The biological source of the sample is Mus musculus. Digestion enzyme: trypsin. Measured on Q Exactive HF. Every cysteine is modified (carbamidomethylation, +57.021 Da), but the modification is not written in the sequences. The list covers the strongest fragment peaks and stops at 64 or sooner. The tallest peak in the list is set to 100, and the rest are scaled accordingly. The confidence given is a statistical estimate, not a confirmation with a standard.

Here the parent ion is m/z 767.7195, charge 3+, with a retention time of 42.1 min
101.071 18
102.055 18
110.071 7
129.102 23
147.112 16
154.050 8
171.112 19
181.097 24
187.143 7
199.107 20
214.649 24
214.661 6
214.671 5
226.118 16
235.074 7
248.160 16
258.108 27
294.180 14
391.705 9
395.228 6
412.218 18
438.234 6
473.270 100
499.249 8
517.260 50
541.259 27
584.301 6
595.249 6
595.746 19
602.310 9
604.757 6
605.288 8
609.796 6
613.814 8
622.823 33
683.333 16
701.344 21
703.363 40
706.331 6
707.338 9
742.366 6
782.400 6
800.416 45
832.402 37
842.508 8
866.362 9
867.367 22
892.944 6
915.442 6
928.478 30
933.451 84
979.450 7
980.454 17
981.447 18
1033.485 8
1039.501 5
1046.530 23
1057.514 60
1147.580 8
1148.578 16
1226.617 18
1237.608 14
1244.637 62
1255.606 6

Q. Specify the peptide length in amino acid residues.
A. Number of residues: 21.

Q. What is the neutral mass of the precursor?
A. 2300.137 Da [(m/z − 1.00728) × 3].

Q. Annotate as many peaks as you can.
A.
147.112 → y1 +K
248.160 → y2 +T
473.270 → y4 +PQ
602.310 → y5 +E
703.363 → y6 +T
832.402 → y7 +E
933.451 → y8 +T
1046.530 → y9 +L
1147.580 → y10 +T
1244.637 → y11 +P
622.823 → y11++
892.944 → y16++
517.260 → b5
701.344 → b7 +PS
800.416 → b8 +V
928.478 → b9 +Q
1057.514 → b10 +E
1255.606 → b12 +PT
129.102 → y1-H2O
584.301 → y5-H2O
915.442 → y8-H2O
1226.617 → y11-H2O
613.814 → y11-H2O++
742.366 → y13-H2O++
499.249 → b5-H2O
683.333 → b7-H2O
782.400 → b8-H2O
391.705 → b8-H2O++
1039.501 → b10-H2O
1237.608 → b12-H2O
171.112 → internal PT-CO
181.097 → internal PT-H2O
199.107 → internal PT
226.118 → internal PQ
258.108 → internal QE
412.218 → internal PSVQ
541.259 → internal PSVQE
101.071 → imm. Q
102.055 → imm. E

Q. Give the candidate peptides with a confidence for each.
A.
* KETSAPSVQEPTLTETEPQTK - confident

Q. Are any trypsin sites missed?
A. After K1; 1 in total.

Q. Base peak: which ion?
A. m/z 473.270 is identified as y4, representing the last 4 residues (PQTK), charge 1+.

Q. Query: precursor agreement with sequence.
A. The mass error is -0.7 ppm, as the calculated m/z is 767.7201.